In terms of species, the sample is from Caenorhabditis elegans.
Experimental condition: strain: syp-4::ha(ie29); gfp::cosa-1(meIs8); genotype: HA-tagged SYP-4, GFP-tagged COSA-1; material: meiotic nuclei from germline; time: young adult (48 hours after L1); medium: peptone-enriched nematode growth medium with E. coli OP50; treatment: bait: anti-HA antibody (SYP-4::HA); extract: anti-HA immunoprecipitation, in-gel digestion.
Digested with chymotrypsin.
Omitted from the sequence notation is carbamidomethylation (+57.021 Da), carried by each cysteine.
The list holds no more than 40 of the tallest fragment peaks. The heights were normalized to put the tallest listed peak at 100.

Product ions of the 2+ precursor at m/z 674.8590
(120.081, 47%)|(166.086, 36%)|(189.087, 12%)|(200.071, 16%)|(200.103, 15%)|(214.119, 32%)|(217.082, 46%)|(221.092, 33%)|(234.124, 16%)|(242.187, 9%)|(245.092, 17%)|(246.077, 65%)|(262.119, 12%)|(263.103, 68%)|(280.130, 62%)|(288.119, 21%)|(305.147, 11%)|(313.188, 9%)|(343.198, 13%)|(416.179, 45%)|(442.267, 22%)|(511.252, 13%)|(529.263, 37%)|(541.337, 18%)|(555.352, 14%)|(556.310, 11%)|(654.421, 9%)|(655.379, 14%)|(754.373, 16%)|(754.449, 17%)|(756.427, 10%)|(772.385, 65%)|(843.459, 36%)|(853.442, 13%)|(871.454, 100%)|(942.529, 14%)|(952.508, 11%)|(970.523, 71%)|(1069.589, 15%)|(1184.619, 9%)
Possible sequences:
  TDAQLKDVVVNF | 99%
Modified residues: none
Formula: C60H97N15O20
Theoretical neutral mass: 1347.7034 Da
Error: +0.0 ppm
Share of listed intensity explained: 76%
Bond coverage: 9 of 11
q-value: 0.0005
From protein: ATP synthase subunit alpha, mitochondrial (atp-1, Q9XXK1)
Order not fixed by the main ion series: T1-D2, K6-D7
Peak identities:
F immonium 120.081
y_1 166.086
a_2 189.087
int AQ 200.103
int VN 214.119
b_2 217.082
int LK 242.187
y_2-18 262.119
y_2-17 263.103
y_2 280.130
b_3 288.119
int AQL 313.188
int KDV 343.198
b_4 416.179
int KDVV 442.267
b_5-18 511.252
b_5 529.263
b_7-18 754.373
b_7 772.385
a_8 843.459
b_8-18 853.442
b_8 871.454
a_9 942.529
b_9-18 952.508
b_9 970.523
b_10 1069.589